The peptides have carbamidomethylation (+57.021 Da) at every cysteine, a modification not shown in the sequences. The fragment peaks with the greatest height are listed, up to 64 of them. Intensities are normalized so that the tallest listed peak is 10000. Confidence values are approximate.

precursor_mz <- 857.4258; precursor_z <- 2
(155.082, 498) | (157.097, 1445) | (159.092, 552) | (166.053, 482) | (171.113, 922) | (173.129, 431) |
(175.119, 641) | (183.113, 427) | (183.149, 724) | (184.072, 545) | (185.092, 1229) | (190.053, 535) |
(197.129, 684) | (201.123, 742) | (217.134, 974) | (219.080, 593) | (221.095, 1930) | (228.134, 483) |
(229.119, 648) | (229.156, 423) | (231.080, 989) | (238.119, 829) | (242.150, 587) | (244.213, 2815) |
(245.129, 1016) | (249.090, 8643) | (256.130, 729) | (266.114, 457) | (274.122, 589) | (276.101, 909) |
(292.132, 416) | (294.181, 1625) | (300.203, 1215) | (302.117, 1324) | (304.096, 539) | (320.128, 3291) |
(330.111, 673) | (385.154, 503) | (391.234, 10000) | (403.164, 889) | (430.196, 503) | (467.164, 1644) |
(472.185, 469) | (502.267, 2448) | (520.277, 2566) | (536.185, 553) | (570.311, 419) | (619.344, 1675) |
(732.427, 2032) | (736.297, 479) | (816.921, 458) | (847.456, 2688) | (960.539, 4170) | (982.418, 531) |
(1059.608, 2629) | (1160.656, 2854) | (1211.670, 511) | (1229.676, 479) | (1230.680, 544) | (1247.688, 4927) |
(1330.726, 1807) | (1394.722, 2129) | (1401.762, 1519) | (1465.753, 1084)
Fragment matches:
y2 +FK: 294.181
y3 +P: 391.234
y4 +E: 520.277
y5 +V: 619.344
y6 +I: 732.427
y7 +D: 847.456
y8 +L: 960.539
y9 +V: 1059.608
y10 +T: 1160.656
y11 +S: 1247.688
y12 +M[+15.9949]: 1394.722
y13 +A: 1465.753
b2 +M[+15.9949]T: 249.090
b3 +A: 320.128
b4 +M[+15.9949]: 467.164
b9: 982.418
y4-H2O: 502.267
y11-H2O: 1229.676
y12-CH4SO: 1330.726
y13-CH4SO: 1401.762
b2-CH4SO: 185.092
b2-H2O: 231.080
b3-CH4SO: 256.130
b3-H2O: 302.117
b4-CH4SO: 403.164
b5-H2O: 536.185
b7-H2O: 736.297
a2: 221.095
a3: 292.132
internal TV-CO: 173.129
internal TV-H2O: 183.113
internal TV: 201.123
internal PF-CO: 217.134
internal AM[+15.9949]: 219.080
internal LD: 229.119
internal PF: 245.129
y11-H2O isotope: 1230.680
Possible peptides:
1. M[+15.9949]TAM[+15.9949]STVLDIVEPFK 99%
Molecular formula: C75H124N16O25S2 | Mass error: +0.3 ppm | Matched intensity: 79% | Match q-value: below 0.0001 | Protein match: Importin beta family protein 3 (EHI_098340, C4LXB7) | Protein's organism: Entamoeba histolytica | Observed mass: 1712.837 Da | Order not shown by the fragments: M1-T2, F14-K15

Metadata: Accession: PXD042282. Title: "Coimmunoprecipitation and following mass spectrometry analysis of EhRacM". Origin (species): Entamoeba histolytica HM-1:IMSS. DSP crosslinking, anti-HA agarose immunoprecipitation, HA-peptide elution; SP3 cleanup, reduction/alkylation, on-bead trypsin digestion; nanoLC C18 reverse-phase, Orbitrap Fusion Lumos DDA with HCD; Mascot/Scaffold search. Sample details: strain: HM-1:IMSS; material: trophozoites; genotype: HA-EhRacM overexpression; treatment: DSP crosslinking; medium: BIS medium; extract: anti-HA co-immunoprecipitation eluate. The proteins were cleaved with trypsin. Acquisition was done on Orbitrap Fusion Lumos.